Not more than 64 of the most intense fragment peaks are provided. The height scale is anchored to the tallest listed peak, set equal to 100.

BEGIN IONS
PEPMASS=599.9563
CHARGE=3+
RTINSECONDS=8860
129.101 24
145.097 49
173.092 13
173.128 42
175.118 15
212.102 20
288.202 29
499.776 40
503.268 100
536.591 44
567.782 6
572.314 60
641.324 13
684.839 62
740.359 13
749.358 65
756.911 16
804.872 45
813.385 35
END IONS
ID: TAQESFEPEAFMVRR (very high)
Modified residues: none
Elemental formula: C78H120N22O25S
Matched intensity: 60%
Bond coverage: 7 of 14
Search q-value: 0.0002
From protein: Dyp-type peroxidase family protein (PP_3248, Q88HV5)
Position in protein: 201-215
Taxon: Pseudomonas putida
Neutral mass: 1796.847 Da
Order not fixed by the main ion series: T1-A2, P8-R14
Labelled peaks:
ion	m/z
y1+	175.118
y8++	503.268
y9++	567.782
y10++	641.324
y11++	684.839
y12++	749.358
y13++	813.385
b2+	173.092
y12-H2O++	740.359
y13-NH3++	804.872
a2+	145.097

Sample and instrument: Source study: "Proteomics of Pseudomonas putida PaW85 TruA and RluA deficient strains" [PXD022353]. The sample originates from Pseudomonas putida KT2440. The sample: strain: PaW85 (KT2440 isogenic); material: whole cells; genotype: rluA deletion; medium: M9 glucose + casamino acids; time: mid-log phase. The proteins were cleaved with trypsin. Instrument for these spectra: LTQ Orbitrap XL.